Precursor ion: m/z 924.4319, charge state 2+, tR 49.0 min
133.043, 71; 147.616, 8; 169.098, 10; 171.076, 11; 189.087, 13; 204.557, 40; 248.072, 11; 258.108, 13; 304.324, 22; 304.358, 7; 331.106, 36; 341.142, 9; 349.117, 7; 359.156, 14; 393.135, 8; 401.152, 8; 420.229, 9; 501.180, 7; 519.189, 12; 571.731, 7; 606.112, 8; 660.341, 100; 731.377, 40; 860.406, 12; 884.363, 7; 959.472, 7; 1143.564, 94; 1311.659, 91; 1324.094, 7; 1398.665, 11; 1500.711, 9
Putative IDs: {"TSC(cam)TSPAPSVEAPE(me)C(cam)IK": "85%"}
Calculated mass: 1846.8441 Da
Error: +2.8 ppm
Share of listed intensity explained: 75%
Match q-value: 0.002
Species: Anopheles gambiae
Precursor neutral mass: 1846.849 Da
Order not shown by the fragments: T1-S2, T4-S5, P6-A7, P8-S9, P13-E14, C15-K17
What each peak is: y5 (660.341); y10 (1143.564); y12 (1311.659); imm. C(cam) (133.043); y6 (731.377); b3-H2O (331.106); b2 (189.087); b5-H2O (519.189); y7 (860.406); b2-H2O (171.076); int SC(cam) (248.072); int PA (169.098); y3 (420.229); int PE(me)C(cam) (401.152); y8 (959.472); b3 (349.117)

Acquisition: Material from Anopheles gambiae str. PEST was analysed. Recorded for this sample: material: female atrium (lower reproductive tract); treatment: mated to unlabelled male; time: 24 hours post-mating; extract: pellet (insoluble fraction). Digestion of the proteins employed trypsin. Precursors were fragmented using HCD; instrument: Q Exactive HF.